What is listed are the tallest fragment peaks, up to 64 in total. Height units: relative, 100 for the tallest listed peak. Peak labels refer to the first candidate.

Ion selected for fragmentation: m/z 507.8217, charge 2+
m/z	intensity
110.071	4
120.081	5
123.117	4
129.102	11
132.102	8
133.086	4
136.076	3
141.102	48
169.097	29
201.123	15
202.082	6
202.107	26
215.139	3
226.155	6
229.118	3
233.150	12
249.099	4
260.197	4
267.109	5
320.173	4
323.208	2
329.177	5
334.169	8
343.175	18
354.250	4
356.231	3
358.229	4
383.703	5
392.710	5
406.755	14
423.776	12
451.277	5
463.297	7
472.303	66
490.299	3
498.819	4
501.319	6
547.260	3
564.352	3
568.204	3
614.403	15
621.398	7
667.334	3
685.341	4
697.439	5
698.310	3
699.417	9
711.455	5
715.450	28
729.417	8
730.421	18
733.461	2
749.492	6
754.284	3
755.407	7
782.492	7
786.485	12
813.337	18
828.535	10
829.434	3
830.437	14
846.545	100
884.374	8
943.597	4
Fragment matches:
| m/z | ion |
|---|---|
| 132.102 | y1 +L |
| 233.150 | y2 +T |
| 621.398 | y5 +KFL |
| 749.492 | y6 +K |
| 846.545 | y7 +P |
| 423.776 | y7(2+) |
| 943.597 | y8 +P |
| 472.303 | y8(2+) |
| 169.097 | b2 +AP |
| 782.492 | b7 |
| 215.139 | y2-H2O |
| 828.535 | y7-H2O |
| 463.297 | y8-H2O(2+) |
| 141.102 | a2 |
| 498.819 | prec-H2O(2+) |
| 226.155 | internal-PK |
| 323.208 | internal-PPK |
| 354.250 | internal-PKK |
| 490.299 | internal-KFLT |
| 501.319 | internal-PKKF |
| 614.403 | internal-PKKFL |
| 711.455 | internal-PPKKFL |
| 715.450 | internal-PKKFLT |
| 120.081 | immonium F |
Peptide matches: {"APPKKFLTL": 0.99}
Mods: none | Formula: C50H83N11O11 | Calculated mass: 1013.6274 Da | Precursor error: +1.5 ppm | Explained intensity: 58% | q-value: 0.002

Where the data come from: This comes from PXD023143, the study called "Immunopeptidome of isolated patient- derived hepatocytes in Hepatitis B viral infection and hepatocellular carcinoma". The sample under study is from Homo sapiens. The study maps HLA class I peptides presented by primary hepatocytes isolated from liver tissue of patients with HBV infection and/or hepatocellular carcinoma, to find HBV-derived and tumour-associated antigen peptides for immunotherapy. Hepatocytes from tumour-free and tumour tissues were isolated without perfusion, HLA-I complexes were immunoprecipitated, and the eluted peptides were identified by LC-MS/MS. Sample preparation did not include digestion with a protease. Run on Orbitrap Fusion Lumos, fragmented with HCD.